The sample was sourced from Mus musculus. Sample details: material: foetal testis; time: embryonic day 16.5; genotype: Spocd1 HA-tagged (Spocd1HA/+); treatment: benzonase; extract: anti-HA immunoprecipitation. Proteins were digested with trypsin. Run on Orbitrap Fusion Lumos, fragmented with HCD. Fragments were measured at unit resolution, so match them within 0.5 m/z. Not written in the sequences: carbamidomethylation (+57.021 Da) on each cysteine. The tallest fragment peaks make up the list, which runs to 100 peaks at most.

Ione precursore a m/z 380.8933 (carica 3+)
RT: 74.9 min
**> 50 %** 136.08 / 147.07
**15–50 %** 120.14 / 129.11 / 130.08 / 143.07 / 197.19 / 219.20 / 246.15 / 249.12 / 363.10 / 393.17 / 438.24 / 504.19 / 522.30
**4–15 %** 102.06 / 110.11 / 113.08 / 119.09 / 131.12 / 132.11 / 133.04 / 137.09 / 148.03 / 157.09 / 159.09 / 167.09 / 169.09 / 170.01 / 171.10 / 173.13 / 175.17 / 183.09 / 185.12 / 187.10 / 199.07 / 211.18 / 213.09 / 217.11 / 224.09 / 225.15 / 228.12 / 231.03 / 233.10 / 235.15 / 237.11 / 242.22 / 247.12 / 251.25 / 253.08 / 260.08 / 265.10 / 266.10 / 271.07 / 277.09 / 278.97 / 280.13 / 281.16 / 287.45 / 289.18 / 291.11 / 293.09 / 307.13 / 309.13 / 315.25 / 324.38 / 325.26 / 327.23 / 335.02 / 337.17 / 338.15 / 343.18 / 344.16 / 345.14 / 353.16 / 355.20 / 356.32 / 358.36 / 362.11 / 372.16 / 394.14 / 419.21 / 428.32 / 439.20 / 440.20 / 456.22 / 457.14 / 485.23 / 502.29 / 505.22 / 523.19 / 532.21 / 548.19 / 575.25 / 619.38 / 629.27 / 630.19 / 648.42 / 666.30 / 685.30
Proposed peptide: KLLTYEFVK
Assignment confidence: 0.99
Other candidates: none found
Theoretical neutral mass: 1139.6590 Da | Mass error: -0.9 ppm | Bonds covered: 7 of 8 | Protein: Melanoma-associated antigen D1 (Maged1, Q9QYH6) | Species: Mus musculus | Order taken from the database: K1-L2
Interpreted peaks:
120.14 immonium F
129.11 y1-H2O
136.08 immonium Y
147.07 y1
197.19 y3 2+
225.15 b2-NH3
242.22 b2
246.15 y2
327.23 a3
337.17 b3-H2O
355.20 b3
393.17 y3
394.14 y3 isotope
438.24 b4-H2O
439.20 b4-H2O isotope
456.22 b4
522.30 y4
523.19 y4 isotope
619.38 b5
685.30 y5